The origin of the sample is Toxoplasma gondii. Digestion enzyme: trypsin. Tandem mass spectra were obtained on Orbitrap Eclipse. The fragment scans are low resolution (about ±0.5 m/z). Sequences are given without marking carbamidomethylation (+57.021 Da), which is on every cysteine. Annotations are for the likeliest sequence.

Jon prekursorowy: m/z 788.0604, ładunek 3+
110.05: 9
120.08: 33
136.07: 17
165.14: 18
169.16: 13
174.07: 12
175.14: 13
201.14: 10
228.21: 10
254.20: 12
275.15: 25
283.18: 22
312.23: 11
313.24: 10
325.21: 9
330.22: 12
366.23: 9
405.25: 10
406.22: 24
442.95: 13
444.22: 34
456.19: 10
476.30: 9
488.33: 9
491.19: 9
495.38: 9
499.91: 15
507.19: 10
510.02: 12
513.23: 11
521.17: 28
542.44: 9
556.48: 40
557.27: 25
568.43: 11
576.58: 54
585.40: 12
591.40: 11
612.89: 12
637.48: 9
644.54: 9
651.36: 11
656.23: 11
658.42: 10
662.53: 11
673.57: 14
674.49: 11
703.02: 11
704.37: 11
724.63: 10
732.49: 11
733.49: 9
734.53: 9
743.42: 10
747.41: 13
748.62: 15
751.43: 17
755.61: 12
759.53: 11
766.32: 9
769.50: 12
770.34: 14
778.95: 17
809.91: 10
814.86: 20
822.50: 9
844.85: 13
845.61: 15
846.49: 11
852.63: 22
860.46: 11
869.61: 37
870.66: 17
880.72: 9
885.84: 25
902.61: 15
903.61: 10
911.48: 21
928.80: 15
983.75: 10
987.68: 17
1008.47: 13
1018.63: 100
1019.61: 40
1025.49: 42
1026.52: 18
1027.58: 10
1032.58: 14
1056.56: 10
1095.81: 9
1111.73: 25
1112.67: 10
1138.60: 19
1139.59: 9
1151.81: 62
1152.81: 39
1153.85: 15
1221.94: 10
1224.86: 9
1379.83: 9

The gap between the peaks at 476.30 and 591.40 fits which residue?
The gap amounts to 115.10; the matching residue is aspartate (D) at residue mass 115.03.

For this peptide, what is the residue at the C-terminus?
Residue: lysine (K).

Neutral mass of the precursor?
The calculation (m/z − 1.00728) × 3 returns 2361.159 Da.

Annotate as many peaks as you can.
  275.15 y3 +GAK
  476.30 y5 +NS
  591.40 y6 +D
  751.43 y7 +C
  911.48 y8 +C
  1025.49 y9 +N
  1138.60 y10 +I
  442.95 b8++
  983.75 b9 +V
  1111.73 b11 +GA
  556.48 b11++
  1224.86 b12 +L
  612.89 b12++
  1008.47 y9-NH3
  769.50 b7-H2O
  120.08 a1
  759.53 a7
  1026.52 y9 isotope
  1112.67 b11 isotope
  1139.59 y10 isotope

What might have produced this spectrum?
M[+15.9949]RVTLGLPVGALINCCDNSGAK 99%